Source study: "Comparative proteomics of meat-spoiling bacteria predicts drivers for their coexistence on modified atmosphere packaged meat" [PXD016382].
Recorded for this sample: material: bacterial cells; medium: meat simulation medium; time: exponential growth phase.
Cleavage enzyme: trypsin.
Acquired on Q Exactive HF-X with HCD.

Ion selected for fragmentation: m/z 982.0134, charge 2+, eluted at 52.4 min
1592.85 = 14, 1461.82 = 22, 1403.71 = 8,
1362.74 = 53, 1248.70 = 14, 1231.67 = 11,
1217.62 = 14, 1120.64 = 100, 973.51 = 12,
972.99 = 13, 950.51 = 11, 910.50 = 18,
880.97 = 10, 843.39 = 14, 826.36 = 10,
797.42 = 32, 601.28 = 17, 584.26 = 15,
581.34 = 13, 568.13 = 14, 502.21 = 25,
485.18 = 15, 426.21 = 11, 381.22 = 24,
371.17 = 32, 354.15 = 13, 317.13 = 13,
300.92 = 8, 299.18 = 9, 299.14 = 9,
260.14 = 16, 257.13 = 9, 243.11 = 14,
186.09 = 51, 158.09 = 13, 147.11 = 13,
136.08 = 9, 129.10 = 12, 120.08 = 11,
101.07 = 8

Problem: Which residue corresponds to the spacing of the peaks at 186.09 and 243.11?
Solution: A residue mass of 57.02, that of glycine (G), matches the observed gap of 57.02.

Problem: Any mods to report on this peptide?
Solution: The answer is no.

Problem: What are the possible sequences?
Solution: NAGQMVNQPIISETVSFK, firm, 99%

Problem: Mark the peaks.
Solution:
y(10)+ 1120.64
y(12)+ 1362.74
b(2)+ 186.09
y(7)+ 797.42
b(4)+ 371.17
y(3)+ 381.22
y(13)+ 1461.82
y(8)+ 910.50
b(6)+ 601.28
b(5)-NH3+ 485.18
b(6)-NH3+ 584.26
b(3)+ 243.11
y(11)+ 1248.70
y(14)+ 1592.85
b(8)+ 843.39
internal-GQM 317.13
b(4)-NH3+ 354.15
y(1)+ 147.11
y(5)+ 581.34
a(2)+ 158.09
y(1)-H2O+ 129.10
y(11)-NH3+ 1231.67
immonium F 120.08
b(8)-NH3+ 826.36
internal-AGQ 257.13
immonium Q 101.07

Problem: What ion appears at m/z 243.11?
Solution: At m/z 243.11: b(3)+, corresponding to the first 3 residues (NAG), charge 1+.